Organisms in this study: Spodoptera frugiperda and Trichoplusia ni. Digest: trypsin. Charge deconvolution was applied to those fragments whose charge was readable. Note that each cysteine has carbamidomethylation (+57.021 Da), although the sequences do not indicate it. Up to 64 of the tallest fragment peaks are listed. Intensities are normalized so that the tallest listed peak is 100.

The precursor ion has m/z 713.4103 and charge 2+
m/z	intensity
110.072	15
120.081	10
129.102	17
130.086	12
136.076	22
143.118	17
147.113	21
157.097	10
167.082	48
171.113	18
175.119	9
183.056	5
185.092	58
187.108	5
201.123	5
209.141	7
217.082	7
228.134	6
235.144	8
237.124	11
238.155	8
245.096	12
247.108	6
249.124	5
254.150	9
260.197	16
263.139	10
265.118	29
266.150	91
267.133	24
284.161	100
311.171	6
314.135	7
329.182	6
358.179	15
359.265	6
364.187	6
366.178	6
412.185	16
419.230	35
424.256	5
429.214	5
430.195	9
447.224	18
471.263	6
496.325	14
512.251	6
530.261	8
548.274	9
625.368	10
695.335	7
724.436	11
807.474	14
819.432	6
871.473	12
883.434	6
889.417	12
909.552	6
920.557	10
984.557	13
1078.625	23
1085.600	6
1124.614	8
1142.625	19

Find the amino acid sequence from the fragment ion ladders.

A neutral mass of 1424.806 Da follows from the precursor at m/z 713.4103 with charge 2+.

Here is the y series, read from the C-terminus and starting from water plus a proton (19.018):
y1 147.113: +128.095 = K
y2 260.197: +113.084 = L/I
y3 359.265: +99.068 = V
y4 496.325: +137.060 = H
y5 625.368: +129.043 = E
y6 724.436: +99.068 = V
y7 871.473: +147.037 = M(+15.99)
y8 984.557: +113.084 = L/I
y9 1085.600: +101.043 = T
y10 1142.625: +57.025 = G
Mass difference, last y ion to MH+: 283.19 = a stretch of undetermined residues

Result: (283.19 Da)GTLM[+15.9949]VEHVLK, incomplete where a mass is shown. Mass does not tell L from I, so L stands for either.

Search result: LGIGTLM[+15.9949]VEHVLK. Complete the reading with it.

LGI weighs 283.190, for the gap of 283.19.
Whole peptide: calculated 1424.806 Da, measured 1424.806.

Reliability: 0.99
Fragment annotation: 110.072 -> imm H, 129.102 -> y1-H2O, 130.086 -> y1-NH3, 143.118 -> a2, 147.113 -> y1, 171.113 -> b2, 228.134 -> int. GIG, 260.197 -> y2, 329.182 -> int. GIGT, 359.265 -> y3, 366.178 -> int. VEH, 424.256 -> b5-H2O, 496.325 -> y4, 625.368 -> y5, 724.436 -> y6, 807.474 -> y7-CH4SO, 871.473 -> y7, 920.557 -> y8-CH4SO, 984.557 -> y8, 1078.625 -> y10-CH4SO, 1085.600 -> y9, 1124.614 -> y10-H2O, 1142.625 -> y10